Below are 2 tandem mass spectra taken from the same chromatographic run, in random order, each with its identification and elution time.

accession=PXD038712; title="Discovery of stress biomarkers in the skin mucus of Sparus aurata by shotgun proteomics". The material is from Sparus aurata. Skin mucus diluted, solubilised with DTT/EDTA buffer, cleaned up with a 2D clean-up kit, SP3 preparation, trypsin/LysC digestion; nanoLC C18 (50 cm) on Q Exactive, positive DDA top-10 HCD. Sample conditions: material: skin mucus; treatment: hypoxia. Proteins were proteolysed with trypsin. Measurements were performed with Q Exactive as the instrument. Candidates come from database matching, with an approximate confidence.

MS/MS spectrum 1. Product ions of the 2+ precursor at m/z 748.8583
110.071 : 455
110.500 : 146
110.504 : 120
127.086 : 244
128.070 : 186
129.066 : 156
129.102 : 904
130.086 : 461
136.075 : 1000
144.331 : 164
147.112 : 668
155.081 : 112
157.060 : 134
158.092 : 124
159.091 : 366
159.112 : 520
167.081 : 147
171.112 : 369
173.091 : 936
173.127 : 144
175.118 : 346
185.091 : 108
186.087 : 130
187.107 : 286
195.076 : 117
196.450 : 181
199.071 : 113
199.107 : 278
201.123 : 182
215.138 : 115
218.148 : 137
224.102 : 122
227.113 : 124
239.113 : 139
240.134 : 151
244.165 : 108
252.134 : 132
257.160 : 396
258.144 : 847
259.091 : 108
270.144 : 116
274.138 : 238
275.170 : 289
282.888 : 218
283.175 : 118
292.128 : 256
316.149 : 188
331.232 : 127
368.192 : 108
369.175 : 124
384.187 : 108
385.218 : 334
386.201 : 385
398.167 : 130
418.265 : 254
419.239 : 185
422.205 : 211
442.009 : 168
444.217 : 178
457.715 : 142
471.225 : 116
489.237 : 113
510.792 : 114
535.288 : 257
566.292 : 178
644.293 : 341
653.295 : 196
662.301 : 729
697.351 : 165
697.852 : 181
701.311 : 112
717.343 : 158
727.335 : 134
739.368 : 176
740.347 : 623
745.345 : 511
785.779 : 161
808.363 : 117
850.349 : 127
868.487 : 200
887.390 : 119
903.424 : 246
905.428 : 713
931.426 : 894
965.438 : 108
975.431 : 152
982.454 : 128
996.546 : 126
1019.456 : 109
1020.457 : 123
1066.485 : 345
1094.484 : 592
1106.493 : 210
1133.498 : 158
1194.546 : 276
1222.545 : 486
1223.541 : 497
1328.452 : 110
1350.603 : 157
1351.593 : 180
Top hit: SRAEAETWYQQK [near certain]
Assigned peaks: y1-18 = 129.102 | y1-17 = 130.086 | imm. Y = 136.075 | y1 = 147.112 | imm. W = 159.091 | b2-17 = 227.113 | y2-18 = 257.160 | y2-17 = 258.144 | y2 = 275.170 | y3-18 = 385.218 | y3-17 = 386.201 | b4 = 444.217 | y4 = 566.292 | b6 = 644.293 | b7-18 = 727.335 | precursor-17(2+) = 740.347 | b7 = 745.345 | a8 = 903.424 | b8 = 931.426 | y7-17 = 965.438 | y7 = 982.454 | a9 = 1066.485 | b9 = 1094.484 | a10 = 1194.546 | b10 = 1222.545 | b10 isotope = 1223.541 | b11 = 1350.603
Retention time: 32.3 min

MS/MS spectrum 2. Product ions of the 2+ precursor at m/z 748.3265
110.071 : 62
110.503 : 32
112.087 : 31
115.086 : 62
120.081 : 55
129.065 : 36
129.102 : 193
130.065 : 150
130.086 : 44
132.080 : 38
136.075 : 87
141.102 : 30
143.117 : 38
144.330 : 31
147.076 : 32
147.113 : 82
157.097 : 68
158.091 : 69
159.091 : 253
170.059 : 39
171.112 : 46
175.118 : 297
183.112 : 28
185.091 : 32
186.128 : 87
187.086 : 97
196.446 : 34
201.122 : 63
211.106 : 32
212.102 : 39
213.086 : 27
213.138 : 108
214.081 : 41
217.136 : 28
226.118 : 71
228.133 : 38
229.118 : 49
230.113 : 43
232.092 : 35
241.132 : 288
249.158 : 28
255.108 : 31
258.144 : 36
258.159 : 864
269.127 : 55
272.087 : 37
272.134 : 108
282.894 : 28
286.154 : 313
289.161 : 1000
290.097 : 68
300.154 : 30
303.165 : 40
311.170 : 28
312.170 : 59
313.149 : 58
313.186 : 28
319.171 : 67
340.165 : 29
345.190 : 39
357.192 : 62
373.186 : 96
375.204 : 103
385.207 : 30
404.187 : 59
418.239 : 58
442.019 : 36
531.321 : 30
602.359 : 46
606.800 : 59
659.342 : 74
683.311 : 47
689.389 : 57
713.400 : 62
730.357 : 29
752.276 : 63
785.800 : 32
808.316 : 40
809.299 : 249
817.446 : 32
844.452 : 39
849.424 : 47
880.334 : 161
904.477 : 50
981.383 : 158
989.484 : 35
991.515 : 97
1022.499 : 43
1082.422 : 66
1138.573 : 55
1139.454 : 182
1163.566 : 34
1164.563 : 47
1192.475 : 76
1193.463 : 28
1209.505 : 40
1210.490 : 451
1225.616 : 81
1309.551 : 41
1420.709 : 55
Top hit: WVAGTTAGGC[Carbamidomethyl]MN[Deamidated]NR [near certain]
Assigned peaks: imm. R-17 = 112.087 | internal-AG = 129.065 | internal-VA-28 = 143.117 | y1-17 = 158.091 | imm. W = 159.091 | internal-VA = 171.112 | y1 = 175.118 | internal-AGT-18 = 212.102 | internal-VAG = 228.133 | internal-AGT = 230.113 | a2 = 258.159 | y2-17 = 272.134 | b2 = 286.154 | y2 = 289.161 | b3 = 357.192 | y3 = 404.187 | y6 = 752.276 | y7 = 809.299 | y8 = 880.334 | y9 = 981.383 | y10 = 1082.422 | y11 = 1139.454 | y12-18 = 1192.475 | y12-17 = 1193.463 | y12 = 1210.490 | y13 = 1309.551
Retention time: 45.5 min